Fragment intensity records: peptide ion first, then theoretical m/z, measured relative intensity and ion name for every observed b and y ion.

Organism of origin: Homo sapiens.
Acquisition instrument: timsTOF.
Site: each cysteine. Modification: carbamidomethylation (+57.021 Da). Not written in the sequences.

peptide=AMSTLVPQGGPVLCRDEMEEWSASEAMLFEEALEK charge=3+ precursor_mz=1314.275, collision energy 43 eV
504.249: 999 = b(5)
589.319: 939 = y(5)
603.317: 908 = b(6)
865.430: 863 = y(7)
1109.555: 500 = y(9)
1316.596: 666 = b(24)++
1669.754: 560 = y(29)++

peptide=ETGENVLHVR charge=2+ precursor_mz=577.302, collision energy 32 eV
411.246: 430 = y(3)
524.330: 549 = y(4)
531.205: 741 = b(5)
623.399: 410 = y(5)
630.273: 999 = b(6)
737.442: 324 = y(6)
866.484: 754 = y(7)
923.506: 423 = y(8)
979.484: 404 = b(9)
1024.553: 509 = y(9)

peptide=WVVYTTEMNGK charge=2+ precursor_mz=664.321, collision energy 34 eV
286.155: 465 = b(2)
318.177: 439 = y(3)
385.223: 270 = b(3)
449.218: 333 = y(4)
578.260: 280 = y(5)
649.334: 190 = b(5)
679.308: 439 = y(6)
780.356: 407 = y(7)
943.419: 724 = y(8)
1042.487: 999 = y(9)
1141.556: 486 = y(10)

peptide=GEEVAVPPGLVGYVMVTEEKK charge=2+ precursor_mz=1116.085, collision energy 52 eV
316.114: 188 = b(3)
415.182: 401 = b(4)
486.219: 467 = b(5)
585.288: 999 = b(6)
682.341: 561 = b(7)
733.409: 111 = y(6)
779.393: 180 = b(8)
864.450: 221 = y(7)
963.518: 332 = y(8)
1183.603: 246 = y(10)
1282.671: 279 = y(11)
1646.882: 262 = y(15)

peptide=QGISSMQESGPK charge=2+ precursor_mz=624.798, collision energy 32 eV
299.171: 261 = b(3)
301.187: 498 = y(3)
386.203: 221 = b(4)
388.219: 546 = y(4)
517.262: 241 = y(5)
645.320: 478 = y(6)
776.361: 911 = y(7)
863.393: 521 = y(8)
948.409: 245 = b(9)
950.425: 999 = y(9)
1005.431: 269 = b(10)
1063.509: 132 = y(10)
1102.483: 108 = b(11)
1120.530: 156 = y(11)

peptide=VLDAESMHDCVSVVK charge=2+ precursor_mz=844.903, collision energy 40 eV
246.181: 999 = y(2)
328.187: 324 = b(3)
432.282: 510 = y(4)
528.266: 462 = b(5)
531.350: 165 = y(5)
615.298: 510 = b(6)
691.381: 287 = y(6)
746.339: 271 = b(7)
806.408: 526 = y(7)
943.467: 197 = y(8)
998.425: 186 = b(9)
1074.507: 425 = y(9)
1158.455: 308 = b(10)
1161.539: 308 = y(10)
1257.524: 271 = b(11)
1290.582: 383 = y(11)
1344.556: 308 = b(12)
1361.619: 255 = y(12)
1443.624: 409 = b(13)

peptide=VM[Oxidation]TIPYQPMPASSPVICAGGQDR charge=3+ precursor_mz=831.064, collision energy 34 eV
382.161: 352 = y(7)++
438.703: 425 = y(8)++
475.226: 320 = y(4)
488.237: 367 = y(9)++
532.247: 694 = y(5)
536.764: 999 = y(10)++
580.280: 432 = y(11)++
603.284: 556 = y(6)
623.796: 392 = y(12)++
707.841: 763 = y(14)++
763.315: 556 = y(7)
821.887: 280 = y(16)++
849.417: 214 = b(7)
876.399: 334 = y(8)
885.917: 251 = y(17)++
946.470: 549 = b(8)
975.468: 196 = y(9)
1015.975: 469 = y(19)++
1072.517: 738 = y(20)++
1072.520: 243 = y(10)
1077.511: 142 = b(9)
1123.041: 392 = y(21)++
1159.552: 196 = y(11)
1246.584: 160 = y(12)
1317.622: 203 = y(13)
1414.674: 294 = y(14)
1642.768: 113 = y(16)